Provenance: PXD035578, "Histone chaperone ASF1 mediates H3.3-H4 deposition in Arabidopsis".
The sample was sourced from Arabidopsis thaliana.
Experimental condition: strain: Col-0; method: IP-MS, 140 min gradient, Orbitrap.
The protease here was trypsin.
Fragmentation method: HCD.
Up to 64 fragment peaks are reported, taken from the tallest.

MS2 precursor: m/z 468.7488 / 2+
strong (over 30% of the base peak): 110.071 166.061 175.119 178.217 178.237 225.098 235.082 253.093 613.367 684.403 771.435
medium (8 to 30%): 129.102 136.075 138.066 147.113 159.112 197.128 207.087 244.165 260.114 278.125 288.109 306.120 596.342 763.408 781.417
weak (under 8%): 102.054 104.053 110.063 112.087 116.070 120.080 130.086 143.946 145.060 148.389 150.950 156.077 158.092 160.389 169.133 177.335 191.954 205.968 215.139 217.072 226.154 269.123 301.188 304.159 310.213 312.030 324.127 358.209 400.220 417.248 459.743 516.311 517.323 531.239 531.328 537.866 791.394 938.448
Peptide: [Formyl]-HSAPVLER
Confidence: 90%
Monoisotopic mass: 935.4825 Da
Mass error: +0.6 ppm
Matched intensity: 57%
Residues whose order the peaks leave open: none
Peak labels:
mz,ion
102.054,E immonium
110.071,H immonium
112.087,R-NH3 immonium
138.066,a1
158.092,y1-NH3
166.061,b1
169.133,internal-PV-CO
175.119,y1
197.128,internal-PV
225.098,a2
235.082,b2-H2O
253.093,b2
304.159,y2
306.120,b3-H2O
310.213,internal-PVL
324.127,b3
400.220,y3-NH3
417.248,y3
459.743,precursor-H2O(2+)
516.311,y4
596.342,y5-NH3
613.367,y5
684.403,y6
771.435,y7